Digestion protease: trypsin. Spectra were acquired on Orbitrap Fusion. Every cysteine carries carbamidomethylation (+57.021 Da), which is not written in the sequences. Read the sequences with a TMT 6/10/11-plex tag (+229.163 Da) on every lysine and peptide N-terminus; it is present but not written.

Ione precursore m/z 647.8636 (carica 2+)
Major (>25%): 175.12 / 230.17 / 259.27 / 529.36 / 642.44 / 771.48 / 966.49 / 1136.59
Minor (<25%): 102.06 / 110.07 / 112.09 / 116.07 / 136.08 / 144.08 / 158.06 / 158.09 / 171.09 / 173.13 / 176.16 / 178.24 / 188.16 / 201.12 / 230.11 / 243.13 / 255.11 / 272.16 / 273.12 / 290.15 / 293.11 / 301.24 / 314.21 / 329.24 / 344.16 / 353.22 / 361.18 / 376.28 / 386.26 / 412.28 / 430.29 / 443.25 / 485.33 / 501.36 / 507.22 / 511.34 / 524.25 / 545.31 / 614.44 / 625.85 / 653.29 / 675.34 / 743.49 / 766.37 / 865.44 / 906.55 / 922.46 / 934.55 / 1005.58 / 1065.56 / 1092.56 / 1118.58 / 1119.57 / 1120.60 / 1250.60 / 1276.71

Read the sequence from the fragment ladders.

The 2+ precursor at m/z 647.8636 corresponds to a neutral mass of 1293.713 Da.

The y ions, taken from the C-terminus, build up from water plus a proton (19.018):
y1 175.12: +156.10 = R
y2 290.15: +115.03 = D
y3 361.18: +71.03 = A
y4 524.25: +163.07 = Y
y5 653.29: +129.04 = E
y6 766.37: +113.08 = L/I
y7 865.44: +99.07 = V
y8 966.49: +101.05 = T
Between the last y ion and the whole peptide (MH+): 328.23 = V with the terminal +229.16

Beginning at a proton (1.007), read the b ions from the N-terminus:
b1 329.24: +328.23 = V with the terminal +229.16
b2 430.29: +101.05 = T
b3 529.36: +99.07 = V
b4 642.44: +113.08 = L/I
b5 771.48: +129.04 = E
b6 934.55: +163.07 = Y
b7 1005.58: +71.03 = A
b8 1120.60: +115.02 = D
From the last b ion up to MH+ less water: 156.11 = R

matched_peptide = VTVIEYADR; calculated_mass = 1293.713 Da. The mass differences alone cannot distinguish L from I.

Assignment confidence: very high, 99%
Fragment ions:
  102.06 E immonium
  112.09 R-NH3 immonium
  136.08 Y immonium
  158.09 y1-NH3
  173.13 internal-TV-CO
  175.12 y1
  201.12 internal-TV
  230.17 whole tag
  243.13 internal-IE
  273.12 y2-NH3
  290.15 y2
  293.11 internal-EY
  301.24 a1
  314.21 internal-TVI
  329.24 b1
  344.16 y3-NH3
  361.18 y3
  412.28 b2-H2O
  430.29 b2
  443.25 internal-TVIE
  501.36 a3
  507.22 y4-NH3
  511.34 b3-H2O
  524.25 y4
  529.36 b3
  614.44 a4
  642.44 b4
  653.29 y5
  743.49 a5
  766.37 y6
  771.48 b5
  865.44 y7
  906.55 a6
  934.55 b6
  966.49 y8
  1005.58 b7
  1120.60 b8